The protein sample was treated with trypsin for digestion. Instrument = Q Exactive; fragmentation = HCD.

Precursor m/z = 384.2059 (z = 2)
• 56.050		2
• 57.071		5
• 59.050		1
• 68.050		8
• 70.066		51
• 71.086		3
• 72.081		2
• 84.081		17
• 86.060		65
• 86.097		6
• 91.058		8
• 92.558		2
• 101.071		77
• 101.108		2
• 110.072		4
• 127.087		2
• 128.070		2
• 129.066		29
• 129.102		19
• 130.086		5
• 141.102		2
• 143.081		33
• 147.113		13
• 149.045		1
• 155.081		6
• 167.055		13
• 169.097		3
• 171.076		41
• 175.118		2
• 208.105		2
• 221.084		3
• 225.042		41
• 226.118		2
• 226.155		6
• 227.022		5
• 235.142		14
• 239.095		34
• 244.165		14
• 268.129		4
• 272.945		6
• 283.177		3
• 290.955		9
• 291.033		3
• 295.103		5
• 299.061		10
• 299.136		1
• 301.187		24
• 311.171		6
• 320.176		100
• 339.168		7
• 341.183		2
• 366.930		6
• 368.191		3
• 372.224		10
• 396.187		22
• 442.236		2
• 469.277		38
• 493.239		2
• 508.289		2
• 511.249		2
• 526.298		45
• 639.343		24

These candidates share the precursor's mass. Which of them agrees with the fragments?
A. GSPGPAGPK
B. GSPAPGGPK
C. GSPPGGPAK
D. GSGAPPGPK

A: GSPGPAGPK. b and y ions matched in the spectrum: 9 for A, 4 for B, 5 for C and 3 for D.

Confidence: high, 99%
Peak labels: 70.066 immonium P; 84.081 immonium K-NH3; 101.108 immonium K; 129.102 y(1)-H2O; 130.086 y(1)-NH3; 147.113 y(1); 226.118 int. GPA; 226.155 y(2)-H2O; 235.142 y(5)²⁺; 244.165 y(2); 283.177 y(3)-H2O; 299.136 b(4); 301.187 y(3); 339.168 int. SPGP; 368.191 a(5); 372.224 y(4); 396.187 b(5); 469.277 y(5); 526.298 y(6)